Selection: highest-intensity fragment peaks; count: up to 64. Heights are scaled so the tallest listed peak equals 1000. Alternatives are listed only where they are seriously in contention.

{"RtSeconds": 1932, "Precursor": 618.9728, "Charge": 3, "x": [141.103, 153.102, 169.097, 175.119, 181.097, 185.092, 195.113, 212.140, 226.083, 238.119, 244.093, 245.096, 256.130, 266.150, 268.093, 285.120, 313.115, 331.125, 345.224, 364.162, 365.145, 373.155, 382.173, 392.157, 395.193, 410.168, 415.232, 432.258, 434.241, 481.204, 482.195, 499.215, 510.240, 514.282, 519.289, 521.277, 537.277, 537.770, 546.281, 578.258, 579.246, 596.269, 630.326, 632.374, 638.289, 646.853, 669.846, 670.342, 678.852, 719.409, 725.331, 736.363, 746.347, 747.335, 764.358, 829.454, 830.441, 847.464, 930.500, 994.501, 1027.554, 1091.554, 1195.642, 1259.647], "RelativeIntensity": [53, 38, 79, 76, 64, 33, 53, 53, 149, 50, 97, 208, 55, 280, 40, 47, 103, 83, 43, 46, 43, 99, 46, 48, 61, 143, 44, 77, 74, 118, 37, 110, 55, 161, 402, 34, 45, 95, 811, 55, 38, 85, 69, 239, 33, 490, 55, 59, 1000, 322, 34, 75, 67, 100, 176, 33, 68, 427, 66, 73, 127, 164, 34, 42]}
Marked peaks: 678.852 -> y13(2+), 546.281 -> y10(2+), 646.853 -> y13-64(2+), 847.464 -> y8, 519.289 -> y5, 719.409 -> y7, 266.150 -> PAP internal, 632.374 -> y6, 245.096 -> PM[Oxidation] internal, 764.358 -> b8, 1091.554 -> y10, 514.282 -> y10-64(2+), 226.083 -> b2-18, 410.168 -> b4-18, 1027.554 -> y10-64, 481.204 -> b5-18, 499.215 -> b5, 313.115 -> b3-18, 747.335 -> b8-17, 373.155 -> PM[Oxidation]Q internal, 244.093 -> b2, 537.770 -> y10-17(2+), 596.269 -> b6, 331.125 -> b3, 169.097 -> PA internal, 432.258 -> y4, 175.119 -> y1, 736.363 -> a8, 434.241 -> PAPPA internal, 994.501 -> y9, 630.326 -> y12(2+), 830.441 -> y8-17, 746.347 -> b8-18, 930.500 -> y9-64, 670.342 -> y13-17(2+), 510.240 -> PPAPM[Oxidation] internal, 669.846 -> y13-18(2+), 256.130 -> SPA internal, 578.258 -> b6-18, 141.103 -> PA-28 internal, 195.113 -> PP internal, 238.119 -> SPA-18 internal, 537.277 -> y10-18(2+), 415.232 -> y4-17, 345.224 -> y3, 1259.647 -> y12, 579.246 -> b6-17, 1195.642 -> y12-64, 829.454 -> y8-18, 185.092 -> SP internal
Best candidate: ENSPAPPAPM[Oxidation]QSISSGIR (firm, 99%)
Elemental formula: C77H127N23O28S | Precursor mass error: +1.3 ppm | Share of listed intensity explained: 92% | Bonds covered: 13 of 17 | From protein: Transmembrane protein 184A (TMEM184A, Q6ZMB5) | Location: 334-351 | Precursor neutral mass: 1853.897 Da

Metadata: The sample was taken from Homo sapiens. Digested with trypsin. Fragmentation mode: HCD.